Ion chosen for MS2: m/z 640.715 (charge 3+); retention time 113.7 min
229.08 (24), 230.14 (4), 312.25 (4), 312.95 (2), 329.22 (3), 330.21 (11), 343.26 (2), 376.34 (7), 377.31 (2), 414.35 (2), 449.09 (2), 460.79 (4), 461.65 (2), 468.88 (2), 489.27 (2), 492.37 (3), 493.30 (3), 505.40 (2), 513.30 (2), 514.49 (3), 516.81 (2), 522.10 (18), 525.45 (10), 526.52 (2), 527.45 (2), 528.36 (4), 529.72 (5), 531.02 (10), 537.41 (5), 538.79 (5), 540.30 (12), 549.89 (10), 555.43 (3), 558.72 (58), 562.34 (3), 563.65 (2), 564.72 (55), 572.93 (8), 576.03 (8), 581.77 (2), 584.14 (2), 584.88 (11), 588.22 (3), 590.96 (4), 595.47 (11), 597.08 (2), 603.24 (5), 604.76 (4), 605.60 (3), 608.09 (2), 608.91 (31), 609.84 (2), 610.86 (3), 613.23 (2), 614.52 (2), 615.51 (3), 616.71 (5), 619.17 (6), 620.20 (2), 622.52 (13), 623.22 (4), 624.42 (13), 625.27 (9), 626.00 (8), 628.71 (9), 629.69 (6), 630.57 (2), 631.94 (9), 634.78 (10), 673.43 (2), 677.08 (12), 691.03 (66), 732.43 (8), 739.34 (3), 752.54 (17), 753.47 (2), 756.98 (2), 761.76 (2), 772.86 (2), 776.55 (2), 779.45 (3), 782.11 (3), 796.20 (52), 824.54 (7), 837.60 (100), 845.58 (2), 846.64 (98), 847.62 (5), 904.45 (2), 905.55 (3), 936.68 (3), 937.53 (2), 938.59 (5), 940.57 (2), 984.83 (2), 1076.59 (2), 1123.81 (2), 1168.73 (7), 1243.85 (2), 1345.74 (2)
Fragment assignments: 229.08 y2 +PL | 330.21 y3 +T | 540.30 y5 +PL | 1168.73 y11 | 584.88 y11(2+) | 329.22 b1 +[TMT6plex]-V | 525.45 b3 +PV | 624.42 b4 +V | 752.54 b5 +Q | 936.68 b7 +PS | 537.41 b8(2+) +H | 572.93 b9(2+) +A | 1243.85 b10 +V | 622.52 b10(2+) | 691.03 b11(2+) +H | 796.20 b13(2+) +PL | 531.02 b13(3+) | 846.64 b14(2+) +T | 564.72 b14(3+) | 312.25 y3-H2O | 576.03 y11-H2O(2+) | 837.60 b14-H2O(2+) | 634.78 precursor-H2O(3+) | 526.52 b3+i | 753.47 b5+i
Proposed sequence: [TMT6plex]-VPVVQPSHAVHPLTPL
Posterior probability: 99%
Modifications: a TMT 6/10/11-plex tag on the N-terminus | Formula: C87[13C]4H147N22[15N]O22 | Monoisotopic mass: 1919.1196 Da | Matched intensity: 60% | Protein: Lymphoid enhancer-binding factor 1 (LEF1, Q9UJU2) | Location: 142-157 | Organism: Homo sapiens | Termini: one end was not made by the enzyme | Stretches of unproven order: P2-V3, P6-S7, P12-L13, P15-L16

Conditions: The sample derives from Homo sapiens. Recorded for this sample: run type: fraction series; strain: Jurkat; material: cells; health: T-cell acute lymphoblastic leukemia cell line; time: 4 hours; tmt channels: vehicle (DMSO) x3, ALV1 1 µM, ALV2 1 µM; fraction: 10. Digestion was done with trypsin. Spectra were recorded on Orbitrap Fusion Lumos using CID fragmentation. The fragment scans are low resolution (about ±0.5 m/z).